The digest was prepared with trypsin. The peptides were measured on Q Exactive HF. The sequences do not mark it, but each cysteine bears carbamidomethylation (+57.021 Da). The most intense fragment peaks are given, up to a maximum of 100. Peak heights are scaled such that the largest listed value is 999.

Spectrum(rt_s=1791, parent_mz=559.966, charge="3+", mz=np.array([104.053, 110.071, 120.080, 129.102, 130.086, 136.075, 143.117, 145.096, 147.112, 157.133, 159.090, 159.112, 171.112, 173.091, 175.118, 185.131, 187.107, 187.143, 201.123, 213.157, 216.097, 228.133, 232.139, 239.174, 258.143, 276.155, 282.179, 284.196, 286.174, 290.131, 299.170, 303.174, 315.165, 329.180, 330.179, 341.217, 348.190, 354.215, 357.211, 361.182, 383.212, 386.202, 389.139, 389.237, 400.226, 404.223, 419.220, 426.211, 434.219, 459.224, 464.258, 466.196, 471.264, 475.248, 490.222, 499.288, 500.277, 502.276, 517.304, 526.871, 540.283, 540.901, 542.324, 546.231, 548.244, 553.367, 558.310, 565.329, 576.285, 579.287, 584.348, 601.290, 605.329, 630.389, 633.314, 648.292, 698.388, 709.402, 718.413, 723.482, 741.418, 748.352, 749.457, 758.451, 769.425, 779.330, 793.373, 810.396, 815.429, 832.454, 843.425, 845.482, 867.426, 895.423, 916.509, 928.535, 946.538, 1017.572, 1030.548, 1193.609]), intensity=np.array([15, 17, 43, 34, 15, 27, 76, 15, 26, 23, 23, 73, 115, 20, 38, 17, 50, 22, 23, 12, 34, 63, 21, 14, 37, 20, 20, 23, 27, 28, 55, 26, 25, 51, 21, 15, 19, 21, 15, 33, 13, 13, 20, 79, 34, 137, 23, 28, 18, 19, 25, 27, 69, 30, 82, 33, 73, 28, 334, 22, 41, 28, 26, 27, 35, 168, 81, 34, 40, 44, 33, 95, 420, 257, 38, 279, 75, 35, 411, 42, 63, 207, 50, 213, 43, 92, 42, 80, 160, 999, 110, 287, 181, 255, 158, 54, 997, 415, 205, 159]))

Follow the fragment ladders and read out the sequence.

The precursor at m/z 559.966 with charge 3+ has a neutral mass of 1676.876 Da.

y ions: C-terminus first, starting mass water plus a proton (19.018):
y1 175.118: +156.100 = R
y2 303.174: +128.056 = Q
y3 404.223: +101.049 = T
y4 517.304: +113.081 = L/I
y5 630.389: +113.085 = L/I
y6 758.451: +128.062 = Q
y7 845.482: +87.031 = S
y8 916.509: +71.027 = A
y9 1030.548: +114.039 = N
y10 1193.609: +163.061 = Y
From the last y ion up to MH+: 484.27 = residues left unassigned

b series (read from the N-terminus; start 1.007, a proton):
b2 187.107: +186.100 = a gap (could be S + V, in either order)
b3 286.174: +99.067 = V
b4 357.211: +71.037 = A

Given the precursor mass, the b ion at 357.211 and the y ion at 1193.609 break bonds that are 128.07 apart: Q

From these steps alone: <gap 186.100>VAQYNASQLLTQR. L = Leu or Ile.

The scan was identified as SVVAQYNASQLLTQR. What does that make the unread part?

Gap 186.100 -> SV (186.100)
Peptide mass: 1676.885 Da (calculated).

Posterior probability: 99%
What each peak is: 136.075: immonium Y, 159.112: a_2, 175.118: y_1, 187.107: b_2, 286.174: b_3, 299.170: int. VAQ, 303.174: y_2, 329.180: int. SQL, 357.211: b_4, 404.223: y_3, 499.288: y_4-H2O, 500.277: y_4-NH3, 517.304: y_4, 630.389: y_5, 741.418: y_6-NH3, 758.451: y_6, 845.482: y_7, 916.509: y_8, 1030.548: y_9, 1193.609: y_10